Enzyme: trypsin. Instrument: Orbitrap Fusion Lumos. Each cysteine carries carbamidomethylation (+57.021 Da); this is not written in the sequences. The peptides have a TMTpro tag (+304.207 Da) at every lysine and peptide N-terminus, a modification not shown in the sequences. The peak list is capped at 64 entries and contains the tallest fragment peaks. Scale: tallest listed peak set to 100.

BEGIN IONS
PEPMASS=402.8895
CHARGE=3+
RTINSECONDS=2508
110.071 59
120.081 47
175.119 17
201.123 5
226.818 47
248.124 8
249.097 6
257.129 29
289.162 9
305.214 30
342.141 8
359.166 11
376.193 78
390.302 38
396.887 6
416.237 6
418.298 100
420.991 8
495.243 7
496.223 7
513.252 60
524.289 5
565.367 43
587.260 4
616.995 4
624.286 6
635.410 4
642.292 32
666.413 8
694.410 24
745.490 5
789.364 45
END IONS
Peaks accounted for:
110.071	Imm-H
120.081	Imm-F
175.119	y1
248.124	y4-H2O 2+
257.129	y4 2+
289.162	y2
305.214	cleaved tag
359.166	y3-NH3
376.193	y3
390.302	a1
396.887	parent-H2O 3+
416.237	b4 2+
418.298	b1
495.243	y4-H2O
496.223	y4-NH3
513.252	y4
565.367	b2
624.286	y5-H2O
642.292	y5
666.413	a3
694.410	b3
789.364	y6
Putative peptide: IFEHSNR, secure, 99%
Molecular formula: C47[13C]7H84N14[15N]2O15
Theoretical neutral mass: 1205.6478 Da
Bond coverage: 6 of 6
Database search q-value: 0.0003